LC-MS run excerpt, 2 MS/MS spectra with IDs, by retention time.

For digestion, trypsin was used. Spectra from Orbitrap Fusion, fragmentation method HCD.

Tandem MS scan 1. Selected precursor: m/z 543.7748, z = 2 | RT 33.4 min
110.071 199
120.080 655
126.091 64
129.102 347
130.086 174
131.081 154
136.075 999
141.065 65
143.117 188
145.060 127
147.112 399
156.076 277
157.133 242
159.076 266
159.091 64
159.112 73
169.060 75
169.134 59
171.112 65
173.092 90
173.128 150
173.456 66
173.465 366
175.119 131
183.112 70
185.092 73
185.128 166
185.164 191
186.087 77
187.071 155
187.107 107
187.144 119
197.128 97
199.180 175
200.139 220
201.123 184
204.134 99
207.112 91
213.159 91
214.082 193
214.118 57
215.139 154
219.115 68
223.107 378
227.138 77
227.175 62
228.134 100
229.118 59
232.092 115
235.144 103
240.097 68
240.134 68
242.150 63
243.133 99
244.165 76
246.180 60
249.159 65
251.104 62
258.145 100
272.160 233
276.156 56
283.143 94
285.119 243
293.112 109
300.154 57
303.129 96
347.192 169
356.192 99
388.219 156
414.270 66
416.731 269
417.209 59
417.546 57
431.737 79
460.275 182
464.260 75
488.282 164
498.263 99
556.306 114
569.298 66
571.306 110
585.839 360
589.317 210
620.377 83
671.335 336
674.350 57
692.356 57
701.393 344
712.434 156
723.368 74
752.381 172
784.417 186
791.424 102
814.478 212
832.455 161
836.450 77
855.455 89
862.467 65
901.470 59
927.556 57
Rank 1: SGSAIDSISLH
P(correct): 90%
Labelled peaks:
y6: 671.335
y1: 156.076
b4-H2O: 285.119
immonium H: 110.071
b3-H2O: 214.082
y7: 784.417
b2: 145.060
b3: 232.092
y5: 556.306
y3: 356.192
b4: 303.129
y8: 855.455

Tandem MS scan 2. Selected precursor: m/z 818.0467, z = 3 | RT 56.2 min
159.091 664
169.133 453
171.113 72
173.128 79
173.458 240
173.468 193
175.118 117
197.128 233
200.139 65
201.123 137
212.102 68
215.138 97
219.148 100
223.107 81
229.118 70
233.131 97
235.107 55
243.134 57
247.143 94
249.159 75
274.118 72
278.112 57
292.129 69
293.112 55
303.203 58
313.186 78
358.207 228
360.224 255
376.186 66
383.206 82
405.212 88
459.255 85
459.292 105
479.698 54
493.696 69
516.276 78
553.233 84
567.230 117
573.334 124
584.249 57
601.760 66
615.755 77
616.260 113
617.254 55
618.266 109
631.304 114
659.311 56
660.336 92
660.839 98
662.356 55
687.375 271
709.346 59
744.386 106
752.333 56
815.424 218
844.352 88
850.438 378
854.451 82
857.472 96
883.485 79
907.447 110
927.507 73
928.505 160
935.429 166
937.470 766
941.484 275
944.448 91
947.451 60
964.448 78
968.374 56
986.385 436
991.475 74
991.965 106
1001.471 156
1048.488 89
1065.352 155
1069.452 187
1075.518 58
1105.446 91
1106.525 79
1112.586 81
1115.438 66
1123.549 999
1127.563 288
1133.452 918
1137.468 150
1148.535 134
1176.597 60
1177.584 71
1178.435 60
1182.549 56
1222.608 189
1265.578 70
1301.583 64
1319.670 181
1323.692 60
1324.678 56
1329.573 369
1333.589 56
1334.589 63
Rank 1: M[+15.9949]LGEHGDTEFPVWSYNNVGGVK
P(correct): 90%
Runners-up: MLGEH[+15.9949]GDTEFPVWSYNNVGGVK - 5%
Labelled peaks (best match):
y10: 1123.549
b10: 1133.452
y9: 937.470
immonium W: 159.091
b9: 986.385
y8: 850.438
b12: 1329.573
y7: 687.375
y4: 360.224
b2-CH4SO: 197.128
y11: 1222.608
b10-CH4SO: 1069.452
y12: 1319.670
y6: 573.334
b10^2: 567.230
b11^2 13C: 616.260
y5: 459.292
y12^2 13C: 660.839
a2: 233.131
y12^2: 660.336
int(PVW): 383.206
y10-NH3: 1106.525
int(VGGV): 313.186
b11^2: 615.755
int(WS): 274.118
int(LG): 171.113
b12-CH4SO: 1265.578
b9^2: 493.696
b10-H2O: 1115.438
a12: 1301.583
y3: 303.203
b5: 584.249
int(YN): 278.112
b9-H2O: 968.374